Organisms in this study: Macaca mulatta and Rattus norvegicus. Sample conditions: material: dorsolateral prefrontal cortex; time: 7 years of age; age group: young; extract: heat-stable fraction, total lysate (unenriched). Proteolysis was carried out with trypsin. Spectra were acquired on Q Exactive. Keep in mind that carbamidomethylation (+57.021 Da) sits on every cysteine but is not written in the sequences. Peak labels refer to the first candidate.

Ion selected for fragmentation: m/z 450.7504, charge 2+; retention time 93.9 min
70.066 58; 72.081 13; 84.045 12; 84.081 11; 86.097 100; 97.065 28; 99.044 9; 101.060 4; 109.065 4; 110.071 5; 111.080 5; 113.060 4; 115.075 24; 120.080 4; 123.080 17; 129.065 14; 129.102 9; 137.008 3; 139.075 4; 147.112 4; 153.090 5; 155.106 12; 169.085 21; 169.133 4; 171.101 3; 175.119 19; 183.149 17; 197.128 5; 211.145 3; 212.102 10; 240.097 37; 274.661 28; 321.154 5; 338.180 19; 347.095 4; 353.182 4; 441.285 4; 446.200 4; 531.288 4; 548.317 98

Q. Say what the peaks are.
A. 175.119 is y1, 338.180 is y2, 548.317 is y4, 274.661 is y4^2, 240.097 is b2, 353.182 is b3, 321.154 is y2-NH3, 531.288 is y4-NH3, 84.045 is a1, 212.102 is a2, 183.149 is LP-CO internal, 211.145 is LP internal, 70.066 is imm(P), 86.097 is imm(L/I)

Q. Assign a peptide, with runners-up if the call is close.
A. (-17.03)-QQLPIYR
How sure: probable, 95%

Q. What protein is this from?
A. Transcription factor A, mitochondrial (TFAM, F7FXP0, Macaca mulatta), residues 63 to 69.

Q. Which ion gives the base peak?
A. Peak m/z 86.097 -> imm(L/I): the immonium ion of leucine or isoleucine.

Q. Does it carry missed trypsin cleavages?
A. No site was missed.